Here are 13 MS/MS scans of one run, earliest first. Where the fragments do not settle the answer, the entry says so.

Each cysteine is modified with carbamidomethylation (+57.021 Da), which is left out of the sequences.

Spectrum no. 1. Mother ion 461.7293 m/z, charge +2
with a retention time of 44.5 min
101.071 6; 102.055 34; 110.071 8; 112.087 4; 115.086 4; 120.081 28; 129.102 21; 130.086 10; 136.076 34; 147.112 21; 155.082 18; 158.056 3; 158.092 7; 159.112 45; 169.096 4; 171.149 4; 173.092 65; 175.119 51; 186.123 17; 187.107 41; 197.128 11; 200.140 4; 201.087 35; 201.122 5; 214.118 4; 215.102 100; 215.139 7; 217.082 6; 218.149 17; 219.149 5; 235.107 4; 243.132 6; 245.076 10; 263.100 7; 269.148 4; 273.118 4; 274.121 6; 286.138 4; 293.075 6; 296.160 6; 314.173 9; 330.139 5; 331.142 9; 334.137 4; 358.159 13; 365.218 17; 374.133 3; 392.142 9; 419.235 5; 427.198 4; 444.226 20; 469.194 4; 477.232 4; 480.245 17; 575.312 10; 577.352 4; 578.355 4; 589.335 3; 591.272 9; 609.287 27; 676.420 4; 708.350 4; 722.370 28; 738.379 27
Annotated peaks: 147.11 = y1 +K | 218.15 = y2 +A | 365.22 = y3 +F | 480.25 = y4 +D | 609.29 = y5 +E | 722.37 = y6 +I | 201.09 = b2 +AE | 314.17 = b3 +I | 129.10 = y1-H2O | 130.09 = y1-NH3 | 200.14 = y2-H2O | 201.12 = y2-NH3 | 591.27 = y5-H2O | 296.16 = b3-H2O | 173.09 = a2 | 334.14 = DFA internal | 358.16 = IED internal | 374.13 = EDF-H2O internal | 392.14 = EDF internal | 102.06 = immonium E | 120.08 = immonium F
Shortlist: {"AEIEDFAK": "very high"}
Elemental formula: C41H63N9O15
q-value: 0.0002
Protein match: Trigger factor (tig, Q1LM61)
Protein's organism: Cupriavidus metallidurans
Order not shown by the fragments: A1-E2

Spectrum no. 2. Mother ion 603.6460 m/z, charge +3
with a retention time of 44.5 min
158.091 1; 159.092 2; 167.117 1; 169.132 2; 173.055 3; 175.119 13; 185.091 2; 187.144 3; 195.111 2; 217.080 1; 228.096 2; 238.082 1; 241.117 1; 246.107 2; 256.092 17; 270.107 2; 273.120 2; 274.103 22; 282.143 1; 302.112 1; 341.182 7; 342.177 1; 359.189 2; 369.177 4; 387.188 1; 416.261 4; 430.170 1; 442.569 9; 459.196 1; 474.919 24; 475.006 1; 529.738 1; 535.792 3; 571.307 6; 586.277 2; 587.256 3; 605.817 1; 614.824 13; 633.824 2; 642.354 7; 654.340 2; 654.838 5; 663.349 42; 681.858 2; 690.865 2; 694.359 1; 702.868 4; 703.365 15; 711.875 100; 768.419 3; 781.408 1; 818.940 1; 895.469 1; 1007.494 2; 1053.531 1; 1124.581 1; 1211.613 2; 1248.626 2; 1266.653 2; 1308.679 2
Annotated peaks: 175.12 = y1 +R | 416.26 = y4 +LAG | 642.35 = y6 +PE | 535.79 = y10++ | 571.31 = y11++ +A | 614.82 = y12++ +S | 663.35 = y13++ +P | 711.88 = y14++ +P | 768.42 = y15++ +L | 818.94 = y16++ +T | 173.06 = b2 +GD | 274.10 = b3 +T | 387.19 = b4 +L | 158.09 = y1-NH3 | 895.47 = y8-NH3 | 1124.58 = y11-NH3 | 1211.61 = y12-NH3 | 605.82 = y12-H2O++ | 654.34 = y13-H2O++ | 654.84 = y13-NH3++ | 702.87 = y14-H2O++ | 703.37 = y14-NH3++ | 256.09 = b3-H2O | 369.18 = b4-H2O | 246.11 = a3 | 359.19 = a4 | 167.12 = PP-CO internal | 185.09 = PS internal | 195.11 = PP internal | 217.08 = DT internal | 273.12 = SAN internal | 282.14 = PPS internal
Shortlist: {"GDTLPPSASANRPELAGR": "very high"}
Elemental formula: C75H125N25O27
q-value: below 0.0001
Protein match: Oxygen-dependent coproporphyrinogen-III oxidase (hemF, Q1LQA7)
Protein's organism: Cupriavidus metallidurans
Order not shown by the fragments: G1-D2, S9-R12, P13-E14, L15-G17

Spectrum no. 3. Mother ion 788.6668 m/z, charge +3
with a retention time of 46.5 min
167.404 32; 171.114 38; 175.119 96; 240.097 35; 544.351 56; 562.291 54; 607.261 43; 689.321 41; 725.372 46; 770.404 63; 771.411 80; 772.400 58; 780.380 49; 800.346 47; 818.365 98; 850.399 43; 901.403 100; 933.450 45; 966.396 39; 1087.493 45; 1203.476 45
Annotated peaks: 175.12 = y1 +R | 689.32 = y5 | 818.37 = y6 +E | 171.11 = b2 +LG | 850.40 = b9 | 607.26 = b12++ +TM(ox)D | 800.35 = y6-H2O | 901.40 = y7-CH4SO | 933.45 = b10-H2O
Shortlist: {"LGEVHDGAATM(ox)DWM(ox)EQEQER": "low", "IGEVHDGAATM(ox)DWM(ox)EQEQER": "low"}

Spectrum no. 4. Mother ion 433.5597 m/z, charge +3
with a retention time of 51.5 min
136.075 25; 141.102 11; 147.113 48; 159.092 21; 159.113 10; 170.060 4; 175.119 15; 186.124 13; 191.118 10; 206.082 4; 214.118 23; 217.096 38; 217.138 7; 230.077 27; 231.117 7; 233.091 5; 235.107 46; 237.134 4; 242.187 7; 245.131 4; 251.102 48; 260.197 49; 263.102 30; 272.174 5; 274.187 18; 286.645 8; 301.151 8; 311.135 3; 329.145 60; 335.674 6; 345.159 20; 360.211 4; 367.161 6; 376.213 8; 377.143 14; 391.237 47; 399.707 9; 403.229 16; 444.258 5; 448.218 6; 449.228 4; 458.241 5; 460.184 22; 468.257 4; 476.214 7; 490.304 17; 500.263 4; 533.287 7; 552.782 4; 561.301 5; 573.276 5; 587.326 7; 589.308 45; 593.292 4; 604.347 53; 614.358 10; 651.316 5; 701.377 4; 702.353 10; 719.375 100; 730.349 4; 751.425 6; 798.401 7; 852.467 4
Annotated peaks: 175.12 = y1 +R | 272.17 = y2 +P | 444.26 = y4 +AT | 614.36 = y6 +GL | 751.43 = y7 +H | 376.21 = y7++ | 852.47 = y8 +T | 500.26 = y9++ +M(ox) | 593.29 = y10++ +W | 214.12 = y4-NH3++ | 468.26 = y9-CH4SO++ | 159.09 = immonium W
Shortlist: {"LWM(ox)THGLATPR": "high"}
Elemental formula: C58H91N17O15S
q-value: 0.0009
Protein match: D-alanine--D-alanine ligase (ddl, Q1LIM8)
Protein's organism: Cupriavidus metallidurans
Order not shown by the fragments: G6-L7, A8-T9
Likely co-fragmented peptide: FDNVMLK [z=2] - 147.11 = y1 | 260.20 = y2 | 263.10 = b2 | 377.14 = b3 | 391.24 = y3 | 476.21 = b4 | 490.30 = y4 | 604.35 = y5 | 719.38 = y6

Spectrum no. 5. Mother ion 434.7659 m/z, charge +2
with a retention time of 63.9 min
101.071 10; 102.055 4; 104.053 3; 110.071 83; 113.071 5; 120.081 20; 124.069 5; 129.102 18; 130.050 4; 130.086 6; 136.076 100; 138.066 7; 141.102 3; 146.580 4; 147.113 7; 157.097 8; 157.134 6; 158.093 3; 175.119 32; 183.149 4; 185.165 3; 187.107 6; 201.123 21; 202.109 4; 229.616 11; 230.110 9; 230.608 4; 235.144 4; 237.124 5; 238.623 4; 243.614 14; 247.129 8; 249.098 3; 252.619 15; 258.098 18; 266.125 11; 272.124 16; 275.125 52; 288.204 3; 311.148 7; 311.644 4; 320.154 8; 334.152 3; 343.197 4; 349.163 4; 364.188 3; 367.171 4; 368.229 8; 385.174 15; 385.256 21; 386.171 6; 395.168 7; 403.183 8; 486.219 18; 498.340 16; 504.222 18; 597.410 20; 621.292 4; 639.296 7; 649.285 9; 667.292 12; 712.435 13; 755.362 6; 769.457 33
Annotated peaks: 175.12 = y1 +R | 288.20 = y2 +L | 385.26 = y3 +P | 498.34 = y4 +L | 597.41 = y5 +V | 712.44 = y6 +D | 769.46 = y7 +G | 157.10 = b2 +VG | 272.12 = b3 +D | 158.09 = y1-NH3 | 368.23 = y3-NH3 | 129.10 = a2
Shortlist: {"VGDVLPLR": "very high"}
Elemental formula: C39H69N11O11
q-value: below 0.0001
Protein match: Transcriptional regulator, IclR family (Rmet_4432, Q1LEX9)
Protein's organism: Cupriavidus metallidurans
Order not shown by the fragments: none

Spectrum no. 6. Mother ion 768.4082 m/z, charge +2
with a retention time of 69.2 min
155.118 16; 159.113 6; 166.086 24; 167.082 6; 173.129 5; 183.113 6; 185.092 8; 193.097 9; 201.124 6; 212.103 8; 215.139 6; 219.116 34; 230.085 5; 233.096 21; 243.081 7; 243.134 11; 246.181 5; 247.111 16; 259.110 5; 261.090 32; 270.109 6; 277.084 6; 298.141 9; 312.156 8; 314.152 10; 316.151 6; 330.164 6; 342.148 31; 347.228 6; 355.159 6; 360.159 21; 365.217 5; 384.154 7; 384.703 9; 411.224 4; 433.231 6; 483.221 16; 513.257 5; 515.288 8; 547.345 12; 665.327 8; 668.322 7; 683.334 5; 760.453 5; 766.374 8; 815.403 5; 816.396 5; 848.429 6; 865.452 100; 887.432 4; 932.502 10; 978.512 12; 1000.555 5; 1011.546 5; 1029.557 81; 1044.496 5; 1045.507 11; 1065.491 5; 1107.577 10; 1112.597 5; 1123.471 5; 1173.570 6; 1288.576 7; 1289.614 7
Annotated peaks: 384.70 = y8++ | 433.23 = y9++ +P | 1107.58 = y11 +EL | 243.13 = b2 +LE | 330.16 = b3 +S | 865.45 = b8 | 848.43 = y9-NH3 | 312.16 = b3-H2O | 411.22 = b4-H2O | 215.14 = a2 | 298.14 = ESV-H2O internal | 316.15 = ESV internal
Shortlist: {"LESVELPPPAAGEAR": "high"}
Elemental formula: C67H110N18O23
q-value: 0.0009
Protein match: Quinone oxidoreductase, NADPH-dependent (qor, Q1LRZ3)
Protein's organism: Cupriavidus metallidurans
Order not shown by the fragments: L1-E2, E5-L6, P9-R15
Likely co-fragmented peptide: EMVM(ox)PGDNVSITVK [z=2] - 246.18 = y2 | 261.09 = b2 | 347.23 = y3 | 360.16 = b3 | 547.35 = y5 | 760.45 = y7 | 932.50 = y9 | 1029.56 = y10

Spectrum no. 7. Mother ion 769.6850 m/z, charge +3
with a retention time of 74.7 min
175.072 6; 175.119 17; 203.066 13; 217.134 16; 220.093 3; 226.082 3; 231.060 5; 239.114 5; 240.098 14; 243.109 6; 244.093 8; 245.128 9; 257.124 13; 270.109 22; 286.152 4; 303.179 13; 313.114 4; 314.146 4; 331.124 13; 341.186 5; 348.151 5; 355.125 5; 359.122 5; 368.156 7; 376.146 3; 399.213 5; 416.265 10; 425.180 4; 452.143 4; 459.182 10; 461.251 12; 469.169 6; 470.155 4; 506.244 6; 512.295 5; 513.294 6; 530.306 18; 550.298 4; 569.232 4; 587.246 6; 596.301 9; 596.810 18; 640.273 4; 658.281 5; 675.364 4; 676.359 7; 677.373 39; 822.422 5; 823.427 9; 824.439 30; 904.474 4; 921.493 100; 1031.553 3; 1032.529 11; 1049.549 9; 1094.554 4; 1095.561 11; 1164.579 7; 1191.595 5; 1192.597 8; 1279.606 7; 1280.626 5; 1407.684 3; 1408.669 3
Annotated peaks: 175.12 = y1 +R | 303.18 = y2 +Q | 416.27 = y3 +I | 530.31 = y4 +N | 677.37 = y5 +F | 824.44 = y6 +F | 921.49 = y7 +P | 461.25 = y7++ | 1049.55 = y8 +Q | 1164.58 = y9 +D | 1279.61 = y10 +D | 1407.68 = y11 +Q | 203.07 = b2 +SD | 331.12 = b3 +Q | 459.18 = b4 +Q | 587.25 = b5 +Q | 658.28 = b6 +A | 286.15 = y2-NH3 | 512.30 = y4-H2O | 904.47 = y7-NH3 | 1032.53 = y8-NH3 | 313.11 = b3-H2O | 569.23 = b5-H2O | 640.27 = b6-H2O | 175.07 = a2 | 217.13 = PF-CO internal | 231.06 = DD internal | 243.11 = NQ internal | 244.09 = DQ internal | 245.13 = PF internal | 257.12 = QQ internal | 314.15 = QAN internal | 359.12 = QDD internal
Shortlist: {"SDQQQANQQDDQPFFNIQR": "very high"}
Elemental formula: C96H143N31O36
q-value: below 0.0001
Protein match: Protein-export protein SecB (secB, Q1LRT6)
Protein's organism: Cupriavidus metallidurans
Order not shown by the fragments: S1-D2, N7-Q8

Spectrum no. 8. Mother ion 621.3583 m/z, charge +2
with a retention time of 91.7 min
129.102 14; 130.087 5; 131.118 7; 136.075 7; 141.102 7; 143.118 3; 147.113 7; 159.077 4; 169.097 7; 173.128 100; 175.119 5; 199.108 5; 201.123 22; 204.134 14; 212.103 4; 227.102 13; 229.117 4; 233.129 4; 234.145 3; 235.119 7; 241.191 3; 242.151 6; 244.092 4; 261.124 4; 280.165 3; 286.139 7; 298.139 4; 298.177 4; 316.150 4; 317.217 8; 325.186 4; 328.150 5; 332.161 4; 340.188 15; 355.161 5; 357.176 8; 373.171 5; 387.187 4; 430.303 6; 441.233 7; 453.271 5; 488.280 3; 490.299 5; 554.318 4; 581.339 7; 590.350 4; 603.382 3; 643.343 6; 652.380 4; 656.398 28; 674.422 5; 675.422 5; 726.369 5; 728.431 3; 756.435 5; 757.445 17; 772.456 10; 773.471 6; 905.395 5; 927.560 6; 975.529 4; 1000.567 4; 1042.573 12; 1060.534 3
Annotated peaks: 147.11 = y1 +K | 234.15 = y2 +S | 772.46 = y7 | 1000.57 = y9 +DL | 242.15 = b2 +LQ | 357.18 = b3 +D | 129.10 = y1-H2O | 130.09 = y1-NH3
Shortlist: {"LQDLPNLLTSK": "high"}
Elemental formula: C55H96N14O18
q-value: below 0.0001
Protein match: SoxAX cytochrome complex subunit A (soxA, Q1LHT4)
Protein's organism: Cupriavidus metallidurans
Order not shown by the fragments: L1-Q2, P5-T9

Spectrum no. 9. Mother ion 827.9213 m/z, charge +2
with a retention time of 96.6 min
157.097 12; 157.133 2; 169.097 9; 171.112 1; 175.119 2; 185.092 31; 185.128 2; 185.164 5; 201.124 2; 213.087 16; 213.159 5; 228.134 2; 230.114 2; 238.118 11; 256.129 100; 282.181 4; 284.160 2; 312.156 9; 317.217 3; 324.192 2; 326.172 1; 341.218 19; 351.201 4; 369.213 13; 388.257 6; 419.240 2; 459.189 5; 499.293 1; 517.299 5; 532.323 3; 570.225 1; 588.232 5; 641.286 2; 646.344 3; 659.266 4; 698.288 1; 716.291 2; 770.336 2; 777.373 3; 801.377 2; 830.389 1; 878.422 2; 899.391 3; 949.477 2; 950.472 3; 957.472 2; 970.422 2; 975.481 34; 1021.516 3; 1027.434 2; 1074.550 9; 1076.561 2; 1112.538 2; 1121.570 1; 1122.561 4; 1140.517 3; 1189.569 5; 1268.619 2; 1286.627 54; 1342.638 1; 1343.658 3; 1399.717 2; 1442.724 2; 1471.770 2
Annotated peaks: 317.22 = y3 +GLK | 388.26 = y4 +A | 517.30 = y5 +E | 646.34 = y6 +E | 777.37 = y7 +M | 878.42 = y8 +T | 975.48 = y9 +P | 1074.55 = y10 +V | 1189.57 = y11 +D | 1286.63 = y12 +P | 1399.72 = y13 +L | 185.09 = b2 +SP | 256.13 = b3 +A | 369.21 = b4 +L | 499.29 = y5-H2O | 957.47 = y9-H2O | 1268.62 = y12-H2O | 238.12 = b3-H2O | 351.20 = b4-H2O | 157.10 = a2 | 228.13 = a3 | 341.22 = a4 | 157.13 = AL-CO internal | 169.10 = PA internal | 171.11 = GL internal | 185.13 = AL internal | 213.09 = PD internal | 282.18 = PAL internal | 312.16 = PDV internal | 326.17 = LPD internal | 459.19 = PTME internal | 588.23 = PTMEE internal | 659.27 = PTMEEA internal
Shortlist: {"SPALPDVPTMEEAGLK": "very high"}
Elemental formula: C72H119N17O25S
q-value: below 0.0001
Protein match: Extra-cytoplasmatic solute receptor (bug, Q1LFC4)
Protein's organism: Cupriavidus metallidurans
Order not shown by the fragments: S1-P2, G14-K16

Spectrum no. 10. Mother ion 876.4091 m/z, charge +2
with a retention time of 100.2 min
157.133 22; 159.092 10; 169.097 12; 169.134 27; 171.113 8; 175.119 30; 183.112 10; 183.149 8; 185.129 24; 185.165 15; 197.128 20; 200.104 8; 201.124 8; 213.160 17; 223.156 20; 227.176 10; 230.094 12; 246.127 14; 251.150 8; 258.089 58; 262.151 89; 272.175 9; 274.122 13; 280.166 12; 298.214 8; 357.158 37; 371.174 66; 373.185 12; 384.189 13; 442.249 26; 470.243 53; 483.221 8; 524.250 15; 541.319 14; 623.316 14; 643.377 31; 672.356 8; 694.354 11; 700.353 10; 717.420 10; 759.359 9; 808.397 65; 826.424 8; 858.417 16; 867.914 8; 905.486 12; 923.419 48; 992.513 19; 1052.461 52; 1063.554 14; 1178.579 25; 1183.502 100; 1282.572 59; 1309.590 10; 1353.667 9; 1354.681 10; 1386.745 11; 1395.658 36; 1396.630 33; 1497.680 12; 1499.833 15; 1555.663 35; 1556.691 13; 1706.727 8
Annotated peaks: 175.12 = y1 +R | 262.15 = y2 +S | 524.25 = y4 +FD | 623.32 = y5 +V | 694.35 = y6 +A | 808.40 = y8 +GG | 923.42 = y9 +D | 1052.46 = y10 +E | 1183.50 = y11 +M | 1282.57 = y12 +V | 1395.66 = y13 +L | 197.13 = b2 +VP | 357.16 = b3 +C | 470.24 = b4 +L | 700.35 = b6 +VM | 169.13 = a2 | 442.25 = a4 | 672.36 = a6 | 171.11 = AV internal | 185.17 = LV-CO internal | 213.16 = LV internal | 230.09 = PC-CO internal | 246.13 = CL-CO internal | 258.09 = PC internal | 274.12 = CL internal | 371.17 = PCL internal
Shortlist: {"VPCLVMEDGGAVFDSR": "very high"}
Elemental formula: C74H118N20O25S2
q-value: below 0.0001
Protein match: Glutathione S-transferase (gst-1, Q1LJ46)
Protein's organism: Cupriavidus metallidurans
Order not shown by the fragments: V1-P2, F13-D14

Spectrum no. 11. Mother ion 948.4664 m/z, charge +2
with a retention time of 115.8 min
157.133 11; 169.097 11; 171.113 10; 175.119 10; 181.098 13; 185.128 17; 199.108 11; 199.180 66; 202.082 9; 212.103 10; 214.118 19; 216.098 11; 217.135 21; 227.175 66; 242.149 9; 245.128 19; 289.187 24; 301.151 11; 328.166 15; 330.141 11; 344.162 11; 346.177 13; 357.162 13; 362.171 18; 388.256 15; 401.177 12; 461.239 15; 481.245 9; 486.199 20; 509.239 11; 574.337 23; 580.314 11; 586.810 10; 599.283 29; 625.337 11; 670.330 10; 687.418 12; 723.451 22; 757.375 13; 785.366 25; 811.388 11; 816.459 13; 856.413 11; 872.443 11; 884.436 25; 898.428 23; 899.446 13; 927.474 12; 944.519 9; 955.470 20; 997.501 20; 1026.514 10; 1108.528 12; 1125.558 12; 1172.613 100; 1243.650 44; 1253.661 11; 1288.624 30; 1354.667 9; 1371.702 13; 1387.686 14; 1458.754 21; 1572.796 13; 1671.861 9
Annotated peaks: 625.34 = y5 | 898.43 = y8 +SGE | 997.50 = y9 +V | 1125.56 = y10 +Q | 1288.62 = y11 +Y | 1387.69 = y12 +V | 245.13 = b2 +FP | 346.18 = b3 +T | 509.24 = b4 +Y | 1108.53 = y10-NH3 | 328.17 = b3-H2O | 217.14 = a2 | 481.25 = a4
Shortlist: {"FPTYVYQVSGEYAMLK": "very high"}
Elemental formula: C90H130N18O25S
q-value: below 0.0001
Protein match: Delta-aminolevulinic acid dehydratase (hemB, Q1LI68)
Protein's organism: Cupriavidus metallidurans
Order not shown by the fragments: F1-P2, S9-E11, Y12-K16

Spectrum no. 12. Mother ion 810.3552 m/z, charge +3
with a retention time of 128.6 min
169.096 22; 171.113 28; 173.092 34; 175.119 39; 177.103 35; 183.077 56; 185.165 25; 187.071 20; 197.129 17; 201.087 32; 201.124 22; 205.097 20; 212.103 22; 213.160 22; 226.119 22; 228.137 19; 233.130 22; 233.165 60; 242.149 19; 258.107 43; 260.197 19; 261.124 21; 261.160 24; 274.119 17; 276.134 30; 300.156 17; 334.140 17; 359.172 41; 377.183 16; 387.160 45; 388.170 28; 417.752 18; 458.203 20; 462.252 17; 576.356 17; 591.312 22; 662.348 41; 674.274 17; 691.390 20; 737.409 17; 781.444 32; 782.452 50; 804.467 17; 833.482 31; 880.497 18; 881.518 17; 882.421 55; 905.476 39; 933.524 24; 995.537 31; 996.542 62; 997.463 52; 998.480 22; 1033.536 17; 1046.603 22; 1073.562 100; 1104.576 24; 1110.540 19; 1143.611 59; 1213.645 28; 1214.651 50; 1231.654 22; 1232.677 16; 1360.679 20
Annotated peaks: 175.12 = y1 +R | 591.31 = y5 | 662.35 = y6 +A | 882.42 = y8 +GY | 997.46 = y9 +D | 1110.54 = y10 +L | 674.27 = b6
Shortlist: {"DGDLCLIDAGCELDGYASDITR": "high"}
Elemental formula: C99H157N27O40S2
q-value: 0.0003
Protein match: Xaa-Pro aminopeptidase (pepP, Q1LRA8)
Protein's organism: Cupriavidus metallidurans
Order not shown by the fragments: D1-L6, I7-E12, G15-Y16, S18-T21
Likely co-fragmented peptide: EAGFAFDVAYTSVLK [z=2] - 201.09 = b2 | 258.11 = b3 | 260.20 = y2 | 781.44 = y7 | 995.54 = y9 | 1213.65 = y11

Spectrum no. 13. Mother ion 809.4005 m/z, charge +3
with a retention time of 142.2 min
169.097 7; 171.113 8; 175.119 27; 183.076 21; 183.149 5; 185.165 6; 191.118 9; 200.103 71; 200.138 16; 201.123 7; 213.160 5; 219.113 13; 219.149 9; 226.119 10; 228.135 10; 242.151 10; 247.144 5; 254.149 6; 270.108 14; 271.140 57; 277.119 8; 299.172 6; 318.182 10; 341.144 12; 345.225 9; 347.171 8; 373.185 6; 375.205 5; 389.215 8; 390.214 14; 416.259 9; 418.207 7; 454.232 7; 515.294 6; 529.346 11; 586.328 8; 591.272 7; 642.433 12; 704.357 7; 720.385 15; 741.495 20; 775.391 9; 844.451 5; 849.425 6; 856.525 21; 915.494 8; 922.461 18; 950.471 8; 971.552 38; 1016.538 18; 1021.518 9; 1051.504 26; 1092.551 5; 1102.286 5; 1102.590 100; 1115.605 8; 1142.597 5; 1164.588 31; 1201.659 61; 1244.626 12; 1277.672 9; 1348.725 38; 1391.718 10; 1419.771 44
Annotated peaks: 175.12 = y1 +R | 720.39 = y6 | 849.43 = y7 +E | 950.47 = y8 +T | 1021.52 = y9 +A | 1092.55 = y10 +A | 247.14 = b2 +VF | 318.18 = b3 +A | 775.39 = y14-H2O++ | 219.15 = a2
Shortlist: {"VFADNPQSALQYAATEGFMPLR": "high"}
Elemental formula: C109H164N28O33S
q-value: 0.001
Protein match: Aminotransferase family protein (Rmet_2513, Q1LKD6)
Protein's organism: Cupriavidus metallidurans
Order not shown by the fragments: V1-F2, D4-Y12, G17-L21
Likely co-fragmented peptide: AQAFVMDDVLLAGLR [z=2] - 200.10 = b2 | 271.14 = b3 | 345.23 = y3 | 416.26 = y4 | 418.21 = b4 | 529.35 = y5 | 642.43 = y6 | 741.50 = y7 | 856.53 = y8 | 971.55 = y9 | 1102.59 = y10 | 1201.66 = y11 | 1348.73 = y12 | 1419.77 = y13

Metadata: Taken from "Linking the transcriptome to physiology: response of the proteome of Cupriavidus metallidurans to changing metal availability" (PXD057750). The sample was obtained from Cupriavidus metallidurans CH34. Cupriavidus metallidurans CH34 and its plasmid-free derivative AE104 were challenged with a toxic metal mix or starved of metals with EDTA and compared with untreated controls. Label-free bottom-up proteomics measured the proteome changes after 3 hours (1.5 cell duplications), in soluble and membrane fractions. Conditions of this sample: medium: Tris-buffered mineral salt medium with sodium gluconate. Peptides were produced with trypsin as the protease. The mass spectrometer used was Orbitrap Exploris 480, with HCD as the fragmentation method.